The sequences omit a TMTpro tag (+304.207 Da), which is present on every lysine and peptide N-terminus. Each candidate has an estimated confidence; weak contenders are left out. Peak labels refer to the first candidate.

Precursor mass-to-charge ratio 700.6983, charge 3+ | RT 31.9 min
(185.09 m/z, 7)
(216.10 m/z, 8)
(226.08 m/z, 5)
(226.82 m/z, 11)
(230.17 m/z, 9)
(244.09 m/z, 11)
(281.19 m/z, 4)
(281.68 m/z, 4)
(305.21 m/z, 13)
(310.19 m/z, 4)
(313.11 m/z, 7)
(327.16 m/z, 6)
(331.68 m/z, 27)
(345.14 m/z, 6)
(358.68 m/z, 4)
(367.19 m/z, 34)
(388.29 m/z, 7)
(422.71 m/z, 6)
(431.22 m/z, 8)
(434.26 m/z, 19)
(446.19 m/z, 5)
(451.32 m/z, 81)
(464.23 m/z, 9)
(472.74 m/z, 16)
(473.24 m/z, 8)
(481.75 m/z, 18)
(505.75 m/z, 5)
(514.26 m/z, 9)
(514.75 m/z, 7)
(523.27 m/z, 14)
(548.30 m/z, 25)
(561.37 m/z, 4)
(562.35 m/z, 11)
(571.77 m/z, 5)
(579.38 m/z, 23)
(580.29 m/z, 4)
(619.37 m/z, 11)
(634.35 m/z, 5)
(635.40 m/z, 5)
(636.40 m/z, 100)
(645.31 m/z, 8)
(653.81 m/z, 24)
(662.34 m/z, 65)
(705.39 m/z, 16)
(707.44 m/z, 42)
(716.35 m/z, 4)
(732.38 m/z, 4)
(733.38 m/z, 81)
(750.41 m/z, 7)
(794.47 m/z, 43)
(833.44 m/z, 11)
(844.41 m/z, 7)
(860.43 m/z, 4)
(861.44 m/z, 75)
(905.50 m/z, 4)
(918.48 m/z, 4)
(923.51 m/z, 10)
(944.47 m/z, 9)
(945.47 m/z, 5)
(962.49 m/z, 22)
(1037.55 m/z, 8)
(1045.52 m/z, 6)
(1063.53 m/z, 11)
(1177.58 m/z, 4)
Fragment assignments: y1 +K = 451.32 | y2 +Q = 579.38 | y3 +G = 636.40 | y4 +A = 707.44 | y5 +S = 794.47 | y6 +E = 923.51 | y7 +N = 1037.55 | b1 +E = 434.26 | b2 +N = 548.30 | b3 +N = 662.34 | b4 +A = 733.38 | b5 +Q = 861.44 | b6 +T = 962.49 | b7 +T = 1063.53 | b8 +N = 1177.58 | y2-H2O = 561.37 | y2-NH3 = 562.35 | y2-NH3²⁺ = 281.68 | y3-NH3 = 619.37 | y3-NH3²⁺ = 310.19 | y6-H2O = 905.50 | b4-NH3 = 716.35 | b5-NH3 = 844.41 | b6-H2O = 944.47 | b6-NH3 = 945.47 | b7-H2O = 1045.52 | a3 = 634.35 | a4 = 705.39 | a5 = 833.44 | TN internal = 216.10 | NE-H2O internal = 226.08 | NE internal = 244.09 | TNE internal = 345.14 | TTNE internal = 446.19 | intact tag = 305.21
Peptide candidates:
* ENNAQTTNESAGQK	almost certain
Theoretical neutral mass: 2099.0740 Da
Error: -0.5 ppm
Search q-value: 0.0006
Precursor neutral mass: 2099.073 Da
Cleavage: one end was not made by the enzyme

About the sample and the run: Protein digestion was performed with trypsin. Acquisition was done on Orbitrap Fusion Lumos.